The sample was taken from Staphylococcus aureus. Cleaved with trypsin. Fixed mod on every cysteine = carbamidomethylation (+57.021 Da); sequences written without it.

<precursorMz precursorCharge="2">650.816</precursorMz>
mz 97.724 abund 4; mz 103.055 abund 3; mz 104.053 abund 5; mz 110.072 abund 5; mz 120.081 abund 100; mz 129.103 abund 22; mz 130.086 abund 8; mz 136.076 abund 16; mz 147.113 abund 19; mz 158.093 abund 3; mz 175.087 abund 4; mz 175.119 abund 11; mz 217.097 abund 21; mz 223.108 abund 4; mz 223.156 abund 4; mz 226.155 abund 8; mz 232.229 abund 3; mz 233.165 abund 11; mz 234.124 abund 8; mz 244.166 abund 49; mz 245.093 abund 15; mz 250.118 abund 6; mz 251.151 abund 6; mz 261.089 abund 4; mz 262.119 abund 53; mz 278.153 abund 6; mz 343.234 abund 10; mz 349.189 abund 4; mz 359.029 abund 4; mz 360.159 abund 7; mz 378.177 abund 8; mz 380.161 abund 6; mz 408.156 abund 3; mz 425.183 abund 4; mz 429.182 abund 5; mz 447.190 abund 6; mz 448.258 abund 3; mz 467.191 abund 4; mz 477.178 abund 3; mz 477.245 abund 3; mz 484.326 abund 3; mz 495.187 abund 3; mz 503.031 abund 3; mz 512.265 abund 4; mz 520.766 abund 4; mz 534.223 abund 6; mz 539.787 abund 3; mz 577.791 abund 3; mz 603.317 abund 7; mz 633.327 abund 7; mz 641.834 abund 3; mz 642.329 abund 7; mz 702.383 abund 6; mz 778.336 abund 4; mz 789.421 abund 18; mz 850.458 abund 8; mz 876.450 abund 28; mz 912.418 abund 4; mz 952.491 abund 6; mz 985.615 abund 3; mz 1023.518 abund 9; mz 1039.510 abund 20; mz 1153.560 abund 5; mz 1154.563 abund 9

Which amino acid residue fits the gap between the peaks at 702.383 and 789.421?
Delta = 87.038; match: serine (S) (residue mass 87.032).

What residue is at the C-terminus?
That is lysine (K).

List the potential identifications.
* FNYSSVMEVPK [0.99]

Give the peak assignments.
120.08 (imm F) | 262.12 (b2) | 244.17 (y2) | 876.45 (y8) | 129.10 (y1-H2O) | 1039.51 (y9) | 147.11 (y1) | 789.42 (y7) | 136.08 (imm Y) | 245.09 (b2-NH3) | 343.23 (y3) | 234.12 (a2) | 130.09 (y1-NH3) | 226.16 (y2-H2O) | 603.32 (y5) | 360.16 (int VME) | 447.19 (int SVME) | 702.38 (y6) | 104.05 (imm M) | 1153.56 (y10) | 425.18 (b3) | 261.09 (int ME) | 495.19 (b4-NH3) | 408.16 (b3-NH3)

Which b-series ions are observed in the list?
b2 and b3.